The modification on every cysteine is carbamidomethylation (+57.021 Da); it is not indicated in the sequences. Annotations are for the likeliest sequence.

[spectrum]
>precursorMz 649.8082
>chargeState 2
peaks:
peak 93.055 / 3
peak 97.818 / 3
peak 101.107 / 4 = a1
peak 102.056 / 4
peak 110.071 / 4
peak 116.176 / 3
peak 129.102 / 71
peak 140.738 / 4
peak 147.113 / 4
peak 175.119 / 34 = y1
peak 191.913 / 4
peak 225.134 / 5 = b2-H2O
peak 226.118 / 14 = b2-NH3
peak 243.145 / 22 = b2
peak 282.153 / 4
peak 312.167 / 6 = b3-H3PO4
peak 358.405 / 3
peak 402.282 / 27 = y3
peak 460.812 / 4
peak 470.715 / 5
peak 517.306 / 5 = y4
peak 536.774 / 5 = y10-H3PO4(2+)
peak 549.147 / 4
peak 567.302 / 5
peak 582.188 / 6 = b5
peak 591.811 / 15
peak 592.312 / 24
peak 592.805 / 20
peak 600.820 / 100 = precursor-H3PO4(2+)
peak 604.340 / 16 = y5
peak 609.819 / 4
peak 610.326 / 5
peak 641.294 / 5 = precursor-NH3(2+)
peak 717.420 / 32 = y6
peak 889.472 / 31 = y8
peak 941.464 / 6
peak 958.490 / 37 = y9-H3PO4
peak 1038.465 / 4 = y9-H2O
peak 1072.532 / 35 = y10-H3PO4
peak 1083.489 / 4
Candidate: KNS[Phospho]GDISDVKR - 99%
Modifications: phosphorylation on S3
Molecular formula: C49H88N17O22P
Calculated mass: 1297.6027 Da
Precursor error: -0.7 ppm
Intensity explained: 65%
Bond coverage: 7 of 10
Precursor neutral mass: 1297.602 Da

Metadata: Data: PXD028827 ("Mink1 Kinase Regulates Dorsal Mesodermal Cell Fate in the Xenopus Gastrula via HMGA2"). Source organism: Xenopus tropicalis. Instrument = LTQ Orbitrap Elite.